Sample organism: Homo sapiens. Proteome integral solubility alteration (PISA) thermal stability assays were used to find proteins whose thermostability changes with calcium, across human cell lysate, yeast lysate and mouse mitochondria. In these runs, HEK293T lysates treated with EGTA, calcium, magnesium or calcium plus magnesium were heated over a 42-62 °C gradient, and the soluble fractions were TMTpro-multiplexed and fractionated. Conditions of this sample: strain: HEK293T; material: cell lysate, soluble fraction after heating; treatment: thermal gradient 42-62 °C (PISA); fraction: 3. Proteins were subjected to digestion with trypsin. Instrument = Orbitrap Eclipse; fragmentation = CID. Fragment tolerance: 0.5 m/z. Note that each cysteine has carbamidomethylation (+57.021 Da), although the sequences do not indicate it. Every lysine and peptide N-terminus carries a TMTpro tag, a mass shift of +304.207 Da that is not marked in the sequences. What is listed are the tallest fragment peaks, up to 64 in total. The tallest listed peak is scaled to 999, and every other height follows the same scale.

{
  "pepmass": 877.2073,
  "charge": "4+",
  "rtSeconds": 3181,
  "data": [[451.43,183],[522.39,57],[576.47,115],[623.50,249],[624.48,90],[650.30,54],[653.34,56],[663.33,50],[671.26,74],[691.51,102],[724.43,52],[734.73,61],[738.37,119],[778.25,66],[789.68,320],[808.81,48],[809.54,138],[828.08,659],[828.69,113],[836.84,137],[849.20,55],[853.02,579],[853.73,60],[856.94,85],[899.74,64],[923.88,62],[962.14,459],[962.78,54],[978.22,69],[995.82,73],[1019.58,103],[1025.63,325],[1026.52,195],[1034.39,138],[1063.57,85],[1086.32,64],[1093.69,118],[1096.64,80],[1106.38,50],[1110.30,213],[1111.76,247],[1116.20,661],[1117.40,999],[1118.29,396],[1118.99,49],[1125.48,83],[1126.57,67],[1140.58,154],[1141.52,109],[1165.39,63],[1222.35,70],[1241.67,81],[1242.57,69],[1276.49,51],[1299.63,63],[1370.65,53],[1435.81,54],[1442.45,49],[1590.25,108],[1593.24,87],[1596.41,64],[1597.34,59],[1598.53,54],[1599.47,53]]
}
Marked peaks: 451.43 y_1, 522.39 y_2, 623.50 y_3, 738.37 y_4, 809.54 y_5, 1025.63 y_7, 1140.58 y_8, 691.51 y_13^3+, 1222.35 y_16^2+, 1034.39 y_23^3+, 576.47 b_3, 663.33 b_4, 1063.57 b_8, 789.68 b_16^3+, 828.08 b_17^3+, 1442.45 b_21^2+, 962.14 b_21^3+, 1019.58 b_23^3+, 1117.40 b_15-H2O^2+, 624.48 y_3 13C, 1026.52 y_7 13C, 1141.52 y_8 13C
Putative IDs:
#1 TGISEEAAIEENKRNDDSEADTAK [high]
Modified residues: only the fixed ones
Molecular formula: C127[13C]21H244N34[15N]6O56
Calculated mass: 3504.8001 Da
Source protein: Telomere-associated protein RIF1 (RIF1, Q5UIP0)
Protein positions: 1935-1958
Species: Homo sapiens